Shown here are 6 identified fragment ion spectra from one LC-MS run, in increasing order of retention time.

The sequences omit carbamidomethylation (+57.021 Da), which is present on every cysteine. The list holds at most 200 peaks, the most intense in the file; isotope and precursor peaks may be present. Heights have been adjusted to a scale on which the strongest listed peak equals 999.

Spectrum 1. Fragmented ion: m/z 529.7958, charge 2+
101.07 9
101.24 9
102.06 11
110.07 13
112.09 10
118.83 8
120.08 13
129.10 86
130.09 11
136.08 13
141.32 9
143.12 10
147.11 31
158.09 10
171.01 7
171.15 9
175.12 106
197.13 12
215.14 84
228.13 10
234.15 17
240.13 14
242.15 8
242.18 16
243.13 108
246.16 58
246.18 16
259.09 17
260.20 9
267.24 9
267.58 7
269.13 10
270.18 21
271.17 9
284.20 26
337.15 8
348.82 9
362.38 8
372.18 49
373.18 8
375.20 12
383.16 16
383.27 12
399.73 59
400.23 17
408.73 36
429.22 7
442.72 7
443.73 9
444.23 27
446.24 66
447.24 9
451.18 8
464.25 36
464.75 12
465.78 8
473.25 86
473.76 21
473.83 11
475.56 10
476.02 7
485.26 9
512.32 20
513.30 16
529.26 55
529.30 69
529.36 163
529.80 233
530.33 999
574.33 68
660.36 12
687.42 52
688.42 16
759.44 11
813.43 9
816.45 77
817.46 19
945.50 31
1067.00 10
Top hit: IEELKAEAR
Confidence in the match: very high, 99%
Labelled peaks: 102.06 (E immonium) | 112.09 (R-NH3 immonium) | 158.09 (y1-NH3) | 175.12 (y1) | 215.14 (a2) | 242.18 (internal-LK) | 243.13 (b2) | 246.16 (y2) | 259.09 (internal-EE) | 372.18 (b3) | 373.18 (b3 isotope) | 375.20 (y3) | 399.73 (y7-H2O++) | 400.23 (y7-H2O++ isotope) | 408.73 (y7++) | 446.24 (y4) | 447.24 (y4 isotope) | 464.25 (y8-H2O++) | 464.75 (y8-H2O++ isotope) | 473.25 (y8++) | 473.76 (y8++ isotope) | 485.26 (b4) | 529.80 (precursor++) | 574.33 (y5) | 687.42 (y6) | 688.42 (y6 isotope) | 813.43 (b7) | 816.45 (y7) | 817.46 (y7 isotope) | 945.50 (y8)

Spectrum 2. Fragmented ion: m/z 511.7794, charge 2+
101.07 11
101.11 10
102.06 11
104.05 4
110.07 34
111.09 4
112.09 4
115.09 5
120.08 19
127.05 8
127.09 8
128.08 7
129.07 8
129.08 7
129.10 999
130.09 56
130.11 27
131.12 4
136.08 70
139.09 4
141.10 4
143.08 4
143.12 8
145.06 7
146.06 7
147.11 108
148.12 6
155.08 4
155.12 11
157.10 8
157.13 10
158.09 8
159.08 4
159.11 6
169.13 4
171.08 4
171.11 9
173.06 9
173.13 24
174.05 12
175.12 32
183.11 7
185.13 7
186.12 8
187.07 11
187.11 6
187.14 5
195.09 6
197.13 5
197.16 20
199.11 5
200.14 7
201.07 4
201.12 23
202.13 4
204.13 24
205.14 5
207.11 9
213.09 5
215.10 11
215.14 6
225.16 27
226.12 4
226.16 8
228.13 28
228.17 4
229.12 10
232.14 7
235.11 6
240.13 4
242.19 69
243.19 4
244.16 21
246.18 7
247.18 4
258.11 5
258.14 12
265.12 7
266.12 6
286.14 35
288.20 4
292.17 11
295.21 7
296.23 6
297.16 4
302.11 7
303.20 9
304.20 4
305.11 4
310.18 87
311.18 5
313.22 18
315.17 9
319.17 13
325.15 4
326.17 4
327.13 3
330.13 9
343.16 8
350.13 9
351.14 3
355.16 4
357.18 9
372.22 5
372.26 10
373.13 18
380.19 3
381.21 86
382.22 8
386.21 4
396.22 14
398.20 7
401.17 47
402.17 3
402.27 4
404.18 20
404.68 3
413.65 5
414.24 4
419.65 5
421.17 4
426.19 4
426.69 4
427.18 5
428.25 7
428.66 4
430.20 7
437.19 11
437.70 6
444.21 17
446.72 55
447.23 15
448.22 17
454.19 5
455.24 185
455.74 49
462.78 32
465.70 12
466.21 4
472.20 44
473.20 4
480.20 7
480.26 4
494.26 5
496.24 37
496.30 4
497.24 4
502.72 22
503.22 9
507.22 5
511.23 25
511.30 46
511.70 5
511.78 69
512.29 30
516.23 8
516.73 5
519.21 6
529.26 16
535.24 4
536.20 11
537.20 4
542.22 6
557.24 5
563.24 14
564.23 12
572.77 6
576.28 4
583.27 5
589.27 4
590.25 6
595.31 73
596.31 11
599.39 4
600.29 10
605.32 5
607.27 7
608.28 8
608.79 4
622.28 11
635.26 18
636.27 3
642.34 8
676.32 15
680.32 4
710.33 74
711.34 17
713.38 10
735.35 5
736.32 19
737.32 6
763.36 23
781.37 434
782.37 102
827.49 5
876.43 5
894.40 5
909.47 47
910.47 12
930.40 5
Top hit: LKADVDAYK
Confidence in the match: very high, 99%
Labelled peaks: 101.11 (K immonium) | 129.10 (y1-H2O) | 130.09 (y1-NH3) | 130.11 (y1-H2O isotope) | 136.08 (Y immonium) | 147.11 (y1) | 148.12 (y1 isotope) | 159.08 (internal-AD-CO) | 187.07 (internal-AD) | 187.11 (internal-DV-CO) | 200.14 (internal-KA) | 207.11 (internal-AY-CO) | 215.10 (internal-DV) | 225.16 (b2-NH3) | 235.11 (internal-AY) | 242.19 (b2) | 243.19 (b2 isotope) | 286.14 (internal-ADV) | 292.17 (y2-H2O) | 295.21 (b3-H2O) | 310.18 (y2) | 311.18 (y2 isotope) | 313.22 (b3) | 315.17 (internal-KAD) | 330.13 (internal-DVD) | 350.13 (internal-DAY) | 351.14 (internal-DAY isotope) | 381.21 (y3) | 382.22 (y3 isotope) | 401.17 (internal-ADVD) | 402.17 (internal-ADVD isotope) | 428.25 (b4) | 446.72 (y8-NH3++) | 447.23 (y8-NH3++ isotope) | 455.24 (y8++) | 455.74 (y8++ isotope) | 496.24 (y4) | 497.24 (y4 isotope) | 511.78 (precursor++) | 512.29 (precursor++ isotope) | 595.31 (y5) | 596.31 (y5 isotope) | 642.34 (b6) | 710.33 (y6) | 711.34 (y6 isotope) | 713.38 (b7) | 763.36 (y7-H2O) | 781.37 (y7) | 782.37 (y7 isotope) | 909.47 (y8) | 910.47 (y8 isotope)

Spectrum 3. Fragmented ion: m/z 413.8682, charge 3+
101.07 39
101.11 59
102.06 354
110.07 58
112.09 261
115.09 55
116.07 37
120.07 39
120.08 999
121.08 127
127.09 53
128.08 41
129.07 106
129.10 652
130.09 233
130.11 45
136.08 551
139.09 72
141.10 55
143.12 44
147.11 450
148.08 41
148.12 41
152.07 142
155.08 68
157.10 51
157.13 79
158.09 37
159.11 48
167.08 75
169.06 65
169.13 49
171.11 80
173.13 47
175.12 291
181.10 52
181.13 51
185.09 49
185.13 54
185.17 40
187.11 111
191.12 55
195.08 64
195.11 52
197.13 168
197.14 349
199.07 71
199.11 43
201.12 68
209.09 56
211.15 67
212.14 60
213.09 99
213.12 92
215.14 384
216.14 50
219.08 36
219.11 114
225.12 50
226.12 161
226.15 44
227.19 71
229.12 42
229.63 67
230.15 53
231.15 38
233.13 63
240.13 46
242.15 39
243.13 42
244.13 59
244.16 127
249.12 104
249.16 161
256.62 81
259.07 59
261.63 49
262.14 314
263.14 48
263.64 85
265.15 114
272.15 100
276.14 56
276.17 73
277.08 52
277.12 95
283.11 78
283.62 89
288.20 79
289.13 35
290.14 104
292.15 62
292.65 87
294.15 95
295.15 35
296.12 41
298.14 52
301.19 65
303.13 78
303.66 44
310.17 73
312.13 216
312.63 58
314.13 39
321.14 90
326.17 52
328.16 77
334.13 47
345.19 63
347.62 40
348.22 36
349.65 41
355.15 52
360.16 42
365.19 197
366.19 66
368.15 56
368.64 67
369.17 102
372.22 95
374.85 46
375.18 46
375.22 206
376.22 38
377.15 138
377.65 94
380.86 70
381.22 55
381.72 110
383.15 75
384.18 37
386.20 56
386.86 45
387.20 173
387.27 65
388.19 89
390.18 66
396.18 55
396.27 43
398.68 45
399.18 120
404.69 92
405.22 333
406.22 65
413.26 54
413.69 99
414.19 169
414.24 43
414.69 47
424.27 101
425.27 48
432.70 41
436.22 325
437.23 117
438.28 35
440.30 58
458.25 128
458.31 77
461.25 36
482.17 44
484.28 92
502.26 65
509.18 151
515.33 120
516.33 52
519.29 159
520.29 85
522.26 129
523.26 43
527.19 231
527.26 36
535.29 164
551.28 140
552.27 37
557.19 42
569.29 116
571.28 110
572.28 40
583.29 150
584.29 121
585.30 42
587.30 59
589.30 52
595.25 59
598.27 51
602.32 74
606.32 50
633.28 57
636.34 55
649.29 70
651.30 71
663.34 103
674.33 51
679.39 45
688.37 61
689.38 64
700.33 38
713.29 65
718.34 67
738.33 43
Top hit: KFEPSEM(+15.99)IDK
Confidence in the match: very high, 99%
Labelled peaks: 101.11 (a1) | 102.06 (E immonium) | 120.08 (F immonium) | 121.08 (F immonium isotope) | 129.10 (y1-H2O) | 130.09 (y1-NH3) | 130.11 (y1-H2O isotope) | 147.11 (y1) | 148.12 (y1 isotope) | 229.63 (y4-CH4SO++) | 244.13 (y2-H2O) | 261.63 (y4++) | 262.14 (y2) | 263.14 (y2 isotope) | 276.17 (b2) | 314.13 (internal-EPS) | 375.22 (y3) | 376.22 (y3 isotope) | 387.20 (b3-H2O) | 388.19 (b3-NH3) | 405.22 (b3) | 406.22 (b3 isotope) | 502.26 (b4) | 522.26 (y4) | 523.26 (y4 isotope) | 571.28 (b5-H2O) | 572.28 (b5-H2O isotope) | 587.30 (y5-CH4SO) | 589.30 (b5) | 633.28 (y5-H2O) | 651.30 (y5) | 674.33 (y6-CH4SO) | 700.33 (b6-H2O) | 718.34 (b6) | 738.33 (y6)

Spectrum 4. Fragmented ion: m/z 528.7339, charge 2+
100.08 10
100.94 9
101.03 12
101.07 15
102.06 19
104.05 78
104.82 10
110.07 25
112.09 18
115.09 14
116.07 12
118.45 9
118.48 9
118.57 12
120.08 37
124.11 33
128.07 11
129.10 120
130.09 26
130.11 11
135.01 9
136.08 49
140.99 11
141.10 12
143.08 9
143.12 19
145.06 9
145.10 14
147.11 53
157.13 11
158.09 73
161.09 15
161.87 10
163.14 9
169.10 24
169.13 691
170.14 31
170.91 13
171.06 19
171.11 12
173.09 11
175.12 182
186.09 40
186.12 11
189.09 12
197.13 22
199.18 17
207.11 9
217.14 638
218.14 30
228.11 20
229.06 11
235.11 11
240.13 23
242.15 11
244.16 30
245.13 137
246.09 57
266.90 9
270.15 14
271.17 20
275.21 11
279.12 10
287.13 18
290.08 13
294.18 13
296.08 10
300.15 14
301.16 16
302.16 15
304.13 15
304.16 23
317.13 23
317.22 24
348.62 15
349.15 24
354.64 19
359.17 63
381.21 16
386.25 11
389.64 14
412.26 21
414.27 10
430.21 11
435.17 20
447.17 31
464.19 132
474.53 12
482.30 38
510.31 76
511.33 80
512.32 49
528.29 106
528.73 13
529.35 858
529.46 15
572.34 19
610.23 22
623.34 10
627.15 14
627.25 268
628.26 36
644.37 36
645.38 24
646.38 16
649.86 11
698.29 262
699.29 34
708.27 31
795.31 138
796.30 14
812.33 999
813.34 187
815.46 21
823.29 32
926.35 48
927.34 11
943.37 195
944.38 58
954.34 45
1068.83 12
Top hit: LMNAYCER
Confidence in the match: very high, 99%
Labelled peaks: 102.06 (E immonium) | 104.05 (M immonium) | 112.09 (R-NH3 immonium) | 136.08 (Y immonium) | 158.09 (y1-NH3) | 175.12 (y1) | 186.09 (internal-NA) | 207.11 (internal-AY-CO) | 217.14 (a2) | 218.14 (a2 isotope) | 235.11 (internal-AY) | 245.13 (b2) | 246.09 (internal-MN) | 287.13 (y2-NH3) | 290.08 (internal-CE) | 304.16 (y2) | 317.13 (internal-MNA) | 349.15 (internal-NAY) | 359.17 (b3) | 430.21 (b4) | 447.17 (y3-NH3) | 464.19 (y3) | 528.73 (precursor++) | 610.23 (y4-NH3) | 627.25 (y4) | 628.26 (y4 isotope) | 698.29 (y5) | 699.29 (y5 isotope) | 795.31 (y6-NH3) | 796.30 (y6-NH3 isotope) | 812.33 (y6) | 813.34 (y6 isotope) | 926.35 (y7-NH3) | 943.37 (y7) | 944.38 (y7 isotope)

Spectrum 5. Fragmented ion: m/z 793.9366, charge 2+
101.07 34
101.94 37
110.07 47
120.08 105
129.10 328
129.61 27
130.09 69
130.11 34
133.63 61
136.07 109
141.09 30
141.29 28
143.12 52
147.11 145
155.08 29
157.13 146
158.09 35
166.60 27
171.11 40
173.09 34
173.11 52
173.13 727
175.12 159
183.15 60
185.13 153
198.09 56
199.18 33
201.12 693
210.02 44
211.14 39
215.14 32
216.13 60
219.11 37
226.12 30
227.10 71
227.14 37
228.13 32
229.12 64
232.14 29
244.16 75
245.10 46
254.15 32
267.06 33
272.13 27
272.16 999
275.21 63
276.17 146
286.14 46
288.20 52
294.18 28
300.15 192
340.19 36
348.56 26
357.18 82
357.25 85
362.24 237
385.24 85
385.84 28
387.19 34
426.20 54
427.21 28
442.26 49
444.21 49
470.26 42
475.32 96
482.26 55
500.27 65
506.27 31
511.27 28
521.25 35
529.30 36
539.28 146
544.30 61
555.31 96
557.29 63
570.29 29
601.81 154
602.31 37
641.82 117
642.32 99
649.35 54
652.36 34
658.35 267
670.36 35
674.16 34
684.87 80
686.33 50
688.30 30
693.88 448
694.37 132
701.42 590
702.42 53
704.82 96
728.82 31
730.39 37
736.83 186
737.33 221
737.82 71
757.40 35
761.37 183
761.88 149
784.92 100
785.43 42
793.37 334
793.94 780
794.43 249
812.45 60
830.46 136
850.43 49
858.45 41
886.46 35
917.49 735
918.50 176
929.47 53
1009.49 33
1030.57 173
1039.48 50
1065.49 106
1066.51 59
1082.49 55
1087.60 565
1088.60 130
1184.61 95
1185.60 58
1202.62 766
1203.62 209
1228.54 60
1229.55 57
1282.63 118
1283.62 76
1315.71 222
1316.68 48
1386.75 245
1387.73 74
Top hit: SIALDGLSEPEISKK
Confidence in the match: very high, 99%
Labelled peaks: 129.10 (y1-H2O) | 130.09 (y1-NH3) | 130.11 (y1-H2O isotope) | 143.12 (internal-GL-CO) | 147.11 (y1) | 157.13 (internal-IA-CO) | 171.11 (internal-GL) | 173.13 (a2) | 185.13 (internal-IA) | 201.12 (b2) | 216.13 (internal-SK) | 227.10 (internal-EP) | 229.12 (internal-LD) | 244.16 (a3) | 254.15 (b3-H2O) | 272.16 (b3) | 275.21 (y2) | 286.14 (internal-LDG) | 300.15 (internal-ALD) | 340.19 (internal-PEI) | 357.18 (internal-ALDG) | 357.25 (a4) | 362.24 (y3) | 385.24 (b4) | 387.19 (internal-GLSE) | 475.32 (y4) | 482.26 (b5-H2O) | 500.27 (b5) | 529.30 (a6) | 539.28 (b6-H2O) | 544.30 (y10++) | 555.31 (internal-PEISK) | 557.29 (b6) | 601.81 (y11++) | 602.31 (y11++ isotope) | 649.35 (y12-H2O++) | 652.36 (b7-H2O) | 658.35 (y12++) | 684.87 (y13-H2O++) | 693.88 (y13++) | 694.37 (y13++ isotope) | 701.42 (y6) | 702.42 (y6 isotope) | 784.92 (precursor-H2O++) | 785.43 (precursor-H2O++ isotope) | 812.45 (y7-H2O) | 830.46 (y7) | 886.46 (b9) | 917.49 (y8) | 918.50 (y8 isotope) | 1030.57 (y9) | 1087.60 (y10) | 1088.60 (y10 isotope) | 1184.61 (y11-H2O) | 1202.62 (y11) | 1203.62 (y11 isotope) | 1315.71 (y12) | 1386.75 (y13)

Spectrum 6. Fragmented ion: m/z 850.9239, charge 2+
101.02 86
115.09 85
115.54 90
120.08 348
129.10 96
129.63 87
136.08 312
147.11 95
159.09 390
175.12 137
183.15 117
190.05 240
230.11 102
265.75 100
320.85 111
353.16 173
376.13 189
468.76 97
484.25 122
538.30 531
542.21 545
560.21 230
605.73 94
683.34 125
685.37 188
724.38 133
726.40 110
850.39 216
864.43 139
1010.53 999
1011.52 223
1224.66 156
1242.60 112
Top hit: (+42.01)-M(+15.99)WTTIPEVFPFFK
Confidence in the match: very high, 99%
Labelled peaks: 120.08 (F immonium) | 129.10 (y1-H2O) | 147.11 (y1) | 159.09 (W immonium) | 190.05 (b1) | 376.13 (b2) | 538.30 (y4) | 560.21 (b4-H2O) | 685.37 (y5) | 1010.53 (y8) | 1011.52 (y8 isotope) | 1224.66 (y10)

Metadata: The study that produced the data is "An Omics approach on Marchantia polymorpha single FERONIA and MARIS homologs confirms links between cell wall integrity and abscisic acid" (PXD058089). The sample derives from Marchantia polymorpha. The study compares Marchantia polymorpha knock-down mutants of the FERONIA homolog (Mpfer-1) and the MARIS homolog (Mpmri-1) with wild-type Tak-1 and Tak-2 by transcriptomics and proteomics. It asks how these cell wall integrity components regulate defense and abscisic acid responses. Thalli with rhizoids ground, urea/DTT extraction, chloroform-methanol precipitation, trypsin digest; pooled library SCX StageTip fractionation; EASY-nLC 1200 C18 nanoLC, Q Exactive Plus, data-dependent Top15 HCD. Proteolytic enzyme: trypsin. Note that the data were acquired on Q Exactive Plus with HCD fragmentation.